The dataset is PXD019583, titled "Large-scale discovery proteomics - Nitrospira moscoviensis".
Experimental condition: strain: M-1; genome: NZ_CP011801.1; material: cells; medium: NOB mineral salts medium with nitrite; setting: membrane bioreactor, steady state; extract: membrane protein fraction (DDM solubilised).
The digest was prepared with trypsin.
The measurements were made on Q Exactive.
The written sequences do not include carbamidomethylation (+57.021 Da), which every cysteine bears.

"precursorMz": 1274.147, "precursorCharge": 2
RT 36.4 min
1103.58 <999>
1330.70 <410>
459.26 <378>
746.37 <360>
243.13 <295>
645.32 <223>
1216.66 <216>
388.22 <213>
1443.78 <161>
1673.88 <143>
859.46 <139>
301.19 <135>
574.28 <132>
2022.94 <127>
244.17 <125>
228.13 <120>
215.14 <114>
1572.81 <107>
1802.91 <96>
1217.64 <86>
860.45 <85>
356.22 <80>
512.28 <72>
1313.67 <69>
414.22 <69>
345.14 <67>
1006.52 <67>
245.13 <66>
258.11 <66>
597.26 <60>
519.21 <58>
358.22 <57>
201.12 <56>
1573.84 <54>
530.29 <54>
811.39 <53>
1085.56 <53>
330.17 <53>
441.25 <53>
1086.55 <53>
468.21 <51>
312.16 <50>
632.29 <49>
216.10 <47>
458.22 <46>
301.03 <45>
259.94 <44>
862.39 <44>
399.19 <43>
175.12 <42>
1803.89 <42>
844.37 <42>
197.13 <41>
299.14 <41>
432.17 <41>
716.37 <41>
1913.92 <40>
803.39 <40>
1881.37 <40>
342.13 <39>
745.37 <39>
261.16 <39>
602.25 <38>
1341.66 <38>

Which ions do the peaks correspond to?
201.12 internal-LS, 215.14 a2, 216.10 internal-SQ, 228.13 internal-IN, 243.13 b2, 244.17 y2, 245.13 internal-PF, 258.11 internal-QE, 301.19 y3, 345.14 internal-SQE, 356.22 b3, 388.22 y4, 432.17 internal-SSQE, 441.25 y5-H2O, 458.22 internal-TEIN, 459.26 y5, 512.28 b5-H2O, 530.29 internal-PFITA, 574.28 y6, 645.32 y7, 745.37 b7, 746.37 y8, 859.46 y9, 1006.52 y10, 1085.56 y11-H2O, 1086.55 y11-NH3, 1103.58 y11, 1216.66 y12, 1313.67 y13-NH3, 1330.70 y13, 1443.78 y14, 1572.81 y15, 1673.88 y16, 1802.91 y17, 1913.92 y18-NH3

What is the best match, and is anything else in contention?
1. IELSSSQETEINLPFITADASGPK 99%

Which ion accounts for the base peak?
m/z 1103.58 represents y11, namely the last 11 residues (PFITADASGPK), charge 1+.

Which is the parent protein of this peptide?
Chaperone protein DnaK (dnaK, A0A0K2GDF1), residues 266 to 289.

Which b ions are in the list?
b2, b3 and b7.